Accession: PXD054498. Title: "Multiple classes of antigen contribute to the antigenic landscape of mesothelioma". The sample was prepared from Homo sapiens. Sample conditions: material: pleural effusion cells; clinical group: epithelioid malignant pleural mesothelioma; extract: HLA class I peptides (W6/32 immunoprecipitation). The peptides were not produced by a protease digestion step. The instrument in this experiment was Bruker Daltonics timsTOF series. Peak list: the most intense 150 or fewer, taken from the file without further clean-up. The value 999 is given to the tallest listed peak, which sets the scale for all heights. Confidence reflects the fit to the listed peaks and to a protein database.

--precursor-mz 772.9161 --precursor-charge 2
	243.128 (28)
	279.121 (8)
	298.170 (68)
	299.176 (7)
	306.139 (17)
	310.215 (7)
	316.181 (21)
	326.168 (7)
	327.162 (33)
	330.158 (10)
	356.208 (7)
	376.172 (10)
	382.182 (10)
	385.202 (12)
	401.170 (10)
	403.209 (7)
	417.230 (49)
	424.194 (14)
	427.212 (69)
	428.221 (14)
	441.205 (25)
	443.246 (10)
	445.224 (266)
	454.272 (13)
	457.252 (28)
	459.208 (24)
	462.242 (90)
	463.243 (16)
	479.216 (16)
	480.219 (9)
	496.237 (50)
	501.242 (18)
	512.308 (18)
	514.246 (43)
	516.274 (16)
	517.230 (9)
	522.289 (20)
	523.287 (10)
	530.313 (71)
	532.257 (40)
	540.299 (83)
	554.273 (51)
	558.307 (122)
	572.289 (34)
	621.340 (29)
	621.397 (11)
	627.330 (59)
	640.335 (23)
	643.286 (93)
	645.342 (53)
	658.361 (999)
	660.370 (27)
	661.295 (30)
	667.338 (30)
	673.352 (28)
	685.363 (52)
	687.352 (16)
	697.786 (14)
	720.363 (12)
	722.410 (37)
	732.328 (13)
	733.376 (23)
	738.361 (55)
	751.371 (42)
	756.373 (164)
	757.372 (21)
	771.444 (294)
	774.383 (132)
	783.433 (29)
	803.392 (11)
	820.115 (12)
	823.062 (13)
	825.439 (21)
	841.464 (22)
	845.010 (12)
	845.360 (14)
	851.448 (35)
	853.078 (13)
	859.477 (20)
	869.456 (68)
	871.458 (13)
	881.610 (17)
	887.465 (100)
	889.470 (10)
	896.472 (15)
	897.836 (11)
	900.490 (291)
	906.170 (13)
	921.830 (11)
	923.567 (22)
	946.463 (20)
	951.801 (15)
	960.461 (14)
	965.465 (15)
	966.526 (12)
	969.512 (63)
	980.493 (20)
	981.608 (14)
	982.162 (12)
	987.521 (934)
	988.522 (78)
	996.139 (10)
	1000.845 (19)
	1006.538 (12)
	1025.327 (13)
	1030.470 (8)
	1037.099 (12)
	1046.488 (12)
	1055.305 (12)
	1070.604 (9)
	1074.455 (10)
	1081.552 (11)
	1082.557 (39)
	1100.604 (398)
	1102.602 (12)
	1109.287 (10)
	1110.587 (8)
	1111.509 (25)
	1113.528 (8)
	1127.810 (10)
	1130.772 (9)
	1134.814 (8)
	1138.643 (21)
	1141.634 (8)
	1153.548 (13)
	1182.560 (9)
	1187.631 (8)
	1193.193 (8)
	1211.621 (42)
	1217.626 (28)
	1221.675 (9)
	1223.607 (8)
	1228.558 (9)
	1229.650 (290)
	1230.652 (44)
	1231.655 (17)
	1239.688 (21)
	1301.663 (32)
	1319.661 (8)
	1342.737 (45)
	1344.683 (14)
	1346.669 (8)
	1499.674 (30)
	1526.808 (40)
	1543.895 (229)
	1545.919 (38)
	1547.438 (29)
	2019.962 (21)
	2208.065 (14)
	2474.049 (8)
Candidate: TTIEISELPVRTW
Match confidence: secure, 99%
Modified residues: none; Molecular formula: C70H113N17O22; Monoisotopic mass: 1543.8246 Da; Precursor mass error: -4.5 ppm; Matched intensity: 63%; Bond coverage: 8 of 12; Protein match: DNA topoisomerase 2-alpha (TOP2A, P11388); Taxon: Homo sapiens; Precursor neutral mass: 1543.818 Da; Order taken from the database: E7-L8, P9-V10, T12-W13
Fragment ions: 658.36 is y(5), 987.52 is y(8), 1100.60 is y(9), 900.49 is y(7), 1229.65 is y(10), 445.22 is b(4), 756.37 is b(7)-18, 558.31 is b(5), 887.47 is b(8), 462.24 is y(3), 540.30 is b(5)-18, 988.52 is y(8) iso1, 530.31 is a(5), 427.21 is b(4)-18, 298.17 is b(3)-18, 869.46 is b(8)-18, 969.51 is y(8)-18, 627.33 is b(6)-18, 645.34 is b(6), 417.23 is a(4), 1342.74 is y(11), 1230.65 is y(10) iso1, 1211.62 is y(10)-18, 243.13 is internal-IE, 459.21 is internal-EISE, 316.18 is b(3), 1239.69 is b(11), 757.37 is b(7)-18 iso1, 859.48 is a(8), 1231.66 is y(10) iso2, 306.14 is y(2), 463.24 is y(3) iso1, 428.22 is b(4)-18 iso1, 454.27 is internal-PVRT, 966.53 is b(9)-18, 443.25 is internal-IEIS, 1221.68 is b(11)-18, 310.22 is internal-LPV, 299.18 is b(3)-18 iso1